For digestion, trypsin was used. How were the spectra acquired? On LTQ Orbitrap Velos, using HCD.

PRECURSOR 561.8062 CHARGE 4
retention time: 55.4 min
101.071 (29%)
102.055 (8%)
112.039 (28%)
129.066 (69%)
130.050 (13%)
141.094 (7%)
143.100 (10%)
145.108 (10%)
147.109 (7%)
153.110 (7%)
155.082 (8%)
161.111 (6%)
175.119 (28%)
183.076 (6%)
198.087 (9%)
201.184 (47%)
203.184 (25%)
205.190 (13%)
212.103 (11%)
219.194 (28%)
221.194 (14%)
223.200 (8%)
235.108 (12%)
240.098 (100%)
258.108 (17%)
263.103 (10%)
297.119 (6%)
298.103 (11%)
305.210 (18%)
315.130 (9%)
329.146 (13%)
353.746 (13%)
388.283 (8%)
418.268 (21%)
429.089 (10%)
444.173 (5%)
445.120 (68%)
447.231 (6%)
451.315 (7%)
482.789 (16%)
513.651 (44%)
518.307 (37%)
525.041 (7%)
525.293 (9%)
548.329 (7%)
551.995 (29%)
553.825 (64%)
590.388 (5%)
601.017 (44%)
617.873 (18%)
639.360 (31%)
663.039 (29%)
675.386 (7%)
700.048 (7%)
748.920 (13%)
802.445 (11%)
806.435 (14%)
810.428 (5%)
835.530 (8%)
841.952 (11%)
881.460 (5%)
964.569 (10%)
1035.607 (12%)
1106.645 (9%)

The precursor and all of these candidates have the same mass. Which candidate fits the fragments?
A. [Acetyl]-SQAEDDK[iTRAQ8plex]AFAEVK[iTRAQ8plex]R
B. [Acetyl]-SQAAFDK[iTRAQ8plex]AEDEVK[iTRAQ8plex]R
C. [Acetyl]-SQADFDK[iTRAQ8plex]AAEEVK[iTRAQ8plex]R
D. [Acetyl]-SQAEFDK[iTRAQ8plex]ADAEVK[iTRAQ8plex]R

Candidate C: [Acetyl]-SQADFDK[iTRAQ8plex]AAEEVK[iTRAQ8plex]R.

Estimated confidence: almost certain
Identified fragments: Q immonium = 101.071 | a1 = 102.055 | b1 = 130.050 | y1 = 175.119 | internal DF-CO = 235.108 | b2-H2O = 240.098 | b2 = 258.108 | internal DF = 263.103 | whole tag = 305.210 | internal QAD = 315.130 | b3 = 329.146 | y3^2+ = 353.746 | y4^2+ = 418.268 | b4 = 444.173 | y5^2+ = 482.789 | y8^3+ = 513.651 | y6^2+ = 518.307 | internal DK[iTRAQ8plex] = 548.329 | y9^3+ = 551.995 | y7^2+ = 553.825 | y2-NH3 = 590.388 | y10^3+ = 601.017 | y11^3+ = 639.360 | y12^3+ = 663.039 | internal DFDK[iTRAQ8plex] = 810.428 | y4 = 835.530 | y5 = 964.569 | y6 = 1035.607 | y7 = 1106.645